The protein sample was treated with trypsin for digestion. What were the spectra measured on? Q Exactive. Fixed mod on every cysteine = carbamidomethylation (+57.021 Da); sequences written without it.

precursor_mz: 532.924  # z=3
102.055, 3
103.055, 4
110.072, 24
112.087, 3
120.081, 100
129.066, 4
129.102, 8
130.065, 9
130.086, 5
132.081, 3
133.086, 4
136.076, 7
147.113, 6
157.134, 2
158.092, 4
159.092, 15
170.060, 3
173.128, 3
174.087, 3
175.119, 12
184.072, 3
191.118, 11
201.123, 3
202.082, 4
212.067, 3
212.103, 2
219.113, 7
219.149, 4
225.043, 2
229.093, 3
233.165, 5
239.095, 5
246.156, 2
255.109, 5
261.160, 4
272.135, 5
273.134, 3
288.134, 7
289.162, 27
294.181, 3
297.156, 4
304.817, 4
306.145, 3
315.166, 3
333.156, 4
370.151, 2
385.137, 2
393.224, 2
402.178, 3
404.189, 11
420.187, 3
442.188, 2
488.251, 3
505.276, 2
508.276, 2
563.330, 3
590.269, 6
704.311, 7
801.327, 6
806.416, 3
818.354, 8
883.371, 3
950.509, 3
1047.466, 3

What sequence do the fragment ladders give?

Given a precursor m/z of 532.924 and a charge of 3+, the neutral mass equals 1595.750 Da.

y ladder, starting at 19.018 for water plus a proton, read from the C-terminus:
y1 175.119: +156.101 = R
y2 289.162: +114.043 = N
y3 404.189: +115.027 = D
y4 590.269: +186.080 = W
y5 704.311: +114.042 = N
y6 818.354: +114.043 = N
Taking the last y ion from MH+ leaves 778.40 = a gap of unknown composition

In the b series, reading runs from the N-terminus and begins at a proton (1.007):
b2 219.113: +218.106 = a gap that could be A + F
b3 333.156: +114.043 = N
b4 420.187: +87.031 = S

From b 420.187, y 818.354 and the neutral mass: 359.22 = a gap of unknown composition

Combined: <gap 218.106>NS<gap 359.22>NNWDNR. These steps give only the mass of each gap.

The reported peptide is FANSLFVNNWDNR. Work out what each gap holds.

218.106 Da is FA, whose residues add up to 218.106.
359.22 Da is LFV, whose residues add up to 359.221.
The peptide's calculated mass is 1595.748 Da.

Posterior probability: 99%
Peak assignments: 175.12 (y1), 289.16 (y2), 404.19 (y3), 590.27 (y4), 704.31 (y5), 818.35 (y6), 219.11 (b2), 333.16 (b3), 420.19 (b4), 158.09 (y1-NH3), 272.14 (y2-NH3), 801.33 (y6-NH3), 1047.47 (y8-NH3), 402.18 (b4-H2O), 191.12 (a2), 173.13 (internal SL-CO), 174.09 (internal NS-CO), 184.07 (internal NS-H2O), 201.12 (internal SL), 202.08 (internal NS), 229.09 (internal NN), 233.17 (internal LF-CO), 261.16 (internal LF), 297.16 (internal NSL-H2O), 315.17 (internal NSL), 112.09 (imm R-NH3), 120.08 (imm F), 159.09 (imm W)